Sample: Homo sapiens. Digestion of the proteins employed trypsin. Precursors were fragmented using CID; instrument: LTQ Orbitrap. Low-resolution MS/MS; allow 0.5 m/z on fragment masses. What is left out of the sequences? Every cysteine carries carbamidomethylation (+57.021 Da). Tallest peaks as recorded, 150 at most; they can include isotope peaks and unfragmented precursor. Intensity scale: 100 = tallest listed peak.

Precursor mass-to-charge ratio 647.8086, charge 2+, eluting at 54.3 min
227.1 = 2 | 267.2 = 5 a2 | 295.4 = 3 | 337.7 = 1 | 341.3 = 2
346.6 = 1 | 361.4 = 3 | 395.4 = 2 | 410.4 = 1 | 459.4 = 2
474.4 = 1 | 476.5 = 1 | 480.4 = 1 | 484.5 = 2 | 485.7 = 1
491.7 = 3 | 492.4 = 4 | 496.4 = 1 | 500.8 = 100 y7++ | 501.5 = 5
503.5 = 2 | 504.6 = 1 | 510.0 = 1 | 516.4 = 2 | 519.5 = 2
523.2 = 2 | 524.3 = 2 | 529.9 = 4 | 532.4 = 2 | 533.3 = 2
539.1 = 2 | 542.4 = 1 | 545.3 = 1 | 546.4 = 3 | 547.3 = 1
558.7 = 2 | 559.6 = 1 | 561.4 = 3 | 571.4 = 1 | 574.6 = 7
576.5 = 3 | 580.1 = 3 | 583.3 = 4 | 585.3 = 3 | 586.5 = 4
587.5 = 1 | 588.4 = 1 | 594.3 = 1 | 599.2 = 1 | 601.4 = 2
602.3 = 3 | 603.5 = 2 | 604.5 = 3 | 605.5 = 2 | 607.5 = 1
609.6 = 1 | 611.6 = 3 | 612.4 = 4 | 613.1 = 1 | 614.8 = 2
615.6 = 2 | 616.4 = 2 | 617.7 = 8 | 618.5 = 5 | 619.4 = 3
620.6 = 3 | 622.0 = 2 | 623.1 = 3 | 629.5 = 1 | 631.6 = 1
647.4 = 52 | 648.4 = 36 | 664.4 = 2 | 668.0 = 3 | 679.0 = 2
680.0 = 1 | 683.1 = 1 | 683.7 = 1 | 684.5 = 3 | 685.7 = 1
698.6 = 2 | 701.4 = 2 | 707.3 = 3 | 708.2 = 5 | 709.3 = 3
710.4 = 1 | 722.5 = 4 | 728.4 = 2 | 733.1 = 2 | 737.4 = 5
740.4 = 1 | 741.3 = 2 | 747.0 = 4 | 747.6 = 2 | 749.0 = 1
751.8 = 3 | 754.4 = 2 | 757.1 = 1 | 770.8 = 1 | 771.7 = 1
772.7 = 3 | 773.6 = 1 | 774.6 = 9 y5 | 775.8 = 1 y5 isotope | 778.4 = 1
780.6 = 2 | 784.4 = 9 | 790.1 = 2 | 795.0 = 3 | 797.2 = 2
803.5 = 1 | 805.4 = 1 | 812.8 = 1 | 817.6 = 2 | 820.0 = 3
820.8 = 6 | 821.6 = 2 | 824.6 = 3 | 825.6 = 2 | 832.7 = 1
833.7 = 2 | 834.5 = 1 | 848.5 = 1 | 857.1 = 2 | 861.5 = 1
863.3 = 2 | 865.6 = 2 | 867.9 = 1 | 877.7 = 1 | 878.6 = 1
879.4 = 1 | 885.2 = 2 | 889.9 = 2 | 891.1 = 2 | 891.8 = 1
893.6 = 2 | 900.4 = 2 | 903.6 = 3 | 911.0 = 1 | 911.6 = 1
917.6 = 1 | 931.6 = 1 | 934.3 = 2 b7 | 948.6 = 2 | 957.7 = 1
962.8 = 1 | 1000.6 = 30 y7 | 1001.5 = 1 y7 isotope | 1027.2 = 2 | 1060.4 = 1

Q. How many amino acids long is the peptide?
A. 9 residues.

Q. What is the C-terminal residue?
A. R = arginine.

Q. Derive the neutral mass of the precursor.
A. Using (m/z − 1.00728) × 2, the mass is 1293.603 Da.

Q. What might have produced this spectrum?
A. FFPENWLWR - fairly high

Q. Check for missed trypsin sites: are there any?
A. No missed sites.